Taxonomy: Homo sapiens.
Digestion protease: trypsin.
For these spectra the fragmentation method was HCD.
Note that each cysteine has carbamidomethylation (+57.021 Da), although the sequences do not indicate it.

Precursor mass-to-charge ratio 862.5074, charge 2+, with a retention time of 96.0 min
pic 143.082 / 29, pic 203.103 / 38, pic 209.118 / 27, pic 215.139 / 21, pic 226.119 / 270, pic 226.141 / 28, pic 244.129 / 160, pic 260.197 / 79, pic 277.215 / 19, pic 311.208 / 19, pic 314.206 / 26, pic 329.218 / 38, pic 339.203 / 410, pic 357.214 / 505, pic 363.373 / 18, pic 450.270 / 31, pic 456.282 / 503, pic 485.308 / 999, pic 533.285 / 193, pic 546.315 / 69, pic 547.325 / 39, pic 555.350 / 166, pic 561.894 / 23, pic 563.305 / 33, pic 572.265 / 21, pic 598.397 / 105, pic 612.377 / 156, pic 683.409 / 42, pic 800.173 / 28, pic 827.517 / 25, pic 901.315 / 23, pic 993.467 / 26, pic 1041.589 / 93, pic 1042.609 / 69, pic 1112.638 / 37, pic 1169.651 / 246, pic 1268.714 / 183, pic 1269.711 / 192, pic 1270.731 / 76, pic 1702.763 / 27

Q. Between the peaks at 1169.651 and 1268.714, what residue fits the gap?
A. Gap: 99.063 | Match: valine (V) | Residue mass: 99.068

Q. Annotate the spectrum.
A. 260.197: y2, 485.308: y4, 598.397: y5, 1041.589: y9, 1112.638: y10, 1169.651: y11, 1268.714: y12, 143.082: b1, 244.129: b2, 357.214: b3, 456.282: b4, 555.350: b5, 612.377: b6, 683.409: b7, 226.119: b2-H2O, 339.203: b3-H2O, 329.218: a3, 215.139: TL internal, 314.206: TLV internal, 1269.711: y12 isotope

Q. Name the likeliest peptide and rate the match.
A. (carb)-VTLVVGASQDIIPQLK - 0.90

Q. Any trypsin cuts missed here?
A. Zero missed sites.

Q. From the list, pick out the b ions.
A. b1, b2, b3, b4, b5, b6 and b7.